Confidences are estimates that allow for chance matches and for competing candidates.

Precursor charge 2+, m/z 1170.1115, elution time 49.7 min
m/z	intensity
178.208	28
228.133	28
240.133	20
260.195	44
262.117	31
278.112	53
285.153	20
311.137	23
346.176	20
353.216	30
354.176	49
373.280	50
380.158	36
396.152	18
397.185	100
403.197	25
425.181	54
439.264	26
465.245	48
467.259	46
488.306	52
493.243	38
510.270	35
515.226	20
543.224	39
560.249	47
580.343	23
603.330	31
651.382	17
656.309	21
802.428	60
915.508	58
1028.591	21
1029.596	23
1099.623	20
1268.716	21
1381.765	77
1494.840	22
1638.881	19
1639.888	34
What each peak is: y2+ 260.195 | y3+ 373.280 | y4+ 488.306 | y5+ 603.330 | y7+ 802.428 | y8+ 915.508 | y9+ 1028.591 | y10+ 1099.623 | y14+ 1381.765 | y15+ 1494.840 | y17+ 1638.881 | b3+ 278.112 | b4+ 425.181 | a4+ 397.185 | int(IGG) 228.133 | int(PAA) 240.133 | int(GGF) 262.117 | int(PAAI) 353.216 | y9+ iso1 1029.596 | y17+ iso1 1639.888
Possible peptides:
  YGGFYLGSIGGPAAILAQDN(deam)ILK: 99%
Calculated mass: 2338.2209 Da; Mass error: -5.3 ppm; Bond coverage: 13 of 22; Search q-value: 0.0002; From protein: Fumarate hydratase class I (Fjoh_0881, A5FLK6); Species: Flavobacterium johnsoniae; Stretches of unproven order: Y1-G3, Y5-L6, G7-S8, G10-A13, A17-Q18, L22-K23

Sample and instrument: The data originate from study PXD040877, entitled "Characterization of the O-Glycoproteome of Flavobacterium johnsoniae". Organism: Flavobacterium johnsoniae UW101. The protease here was trypsin. Measured on Orbitrap Fusion Lumos.